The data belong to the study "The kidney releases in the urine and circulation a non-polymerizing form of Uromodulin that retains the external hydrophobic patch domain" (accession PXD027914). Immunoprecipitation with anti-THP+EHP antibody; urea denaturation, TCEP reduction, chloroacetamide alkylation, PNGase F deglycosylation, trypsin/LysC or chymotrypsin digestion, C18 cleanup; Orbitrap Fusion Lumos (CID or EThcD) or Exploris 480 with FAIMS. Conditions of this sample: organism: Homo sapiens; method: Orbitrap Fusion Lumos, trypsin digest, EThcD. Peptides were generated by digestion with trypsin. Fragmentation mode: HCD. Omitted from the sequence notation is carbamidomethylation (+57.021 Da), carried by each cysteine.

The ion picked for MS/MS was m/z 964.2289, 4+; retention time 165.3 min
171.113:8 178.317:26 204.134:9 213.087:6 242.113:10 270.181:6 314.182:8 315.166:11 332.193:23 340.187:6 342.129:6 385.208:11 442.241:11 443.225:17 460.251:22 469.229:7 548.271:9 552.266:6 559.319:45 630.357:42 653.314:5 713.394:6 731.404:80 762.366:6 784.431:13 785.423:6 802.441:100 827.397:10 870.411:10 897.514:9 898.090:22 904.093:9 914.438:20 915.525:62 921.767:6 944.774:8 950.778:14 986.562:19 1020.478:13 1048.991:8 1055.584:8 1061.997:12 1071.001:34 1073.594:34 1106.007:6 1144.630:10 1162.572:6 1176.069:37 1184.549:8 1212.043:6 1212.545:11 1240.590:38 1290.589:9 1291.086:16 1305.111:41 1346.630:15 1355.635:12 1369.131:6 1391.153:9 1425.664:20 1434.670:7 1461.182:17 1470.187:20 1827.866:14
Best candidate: LGVDYVDIFYSHRFDPDTPLEETASALATAVQQGK, confident, 99%
Formula: C173H261N43O57
Mass error: +0.5 ppm
Bonds covered: 22 of 34
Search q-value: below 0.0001
Marked peaks:
b2	171.113
y2	204.134
internal DP	213.087
b3	270.181
y3-H2O	314.182
y3-NH3	315.166
y3	332.193
internal PLE	340.187
b4	385.208
y4-H2O	442.241
y4-NH3	443.225
y4	460.251
internal PLEE	469.229
b5	548.271
y5	559.319
y6	630.357
internal PDTPLE	653.314
y7-H2O	713.394
y7	731.404
b7	762.366
y8-H2O	784.431
y8	802.441
b21+++	827.397
b22+++	870.411
y9-H2O	897.514
b23+++	904.093
b15++	914.438
y9	915.525
y10	986.562
b17++	1020.478
y11-H2O	1055.584
b18-H2O++	1061.997
b18++	1071.001
y11	1073.594
y12	1144.630
b20++	1176.069
b21++	1240.590
b22++	1305.111
b23-H2O++	1346.630
b23++	1355.635
b24++	1391.153
b25-H2O++	1425.664
b25++	1434.670
b26-H2O++	1461.182
b26++	1470.187
b15	1827.866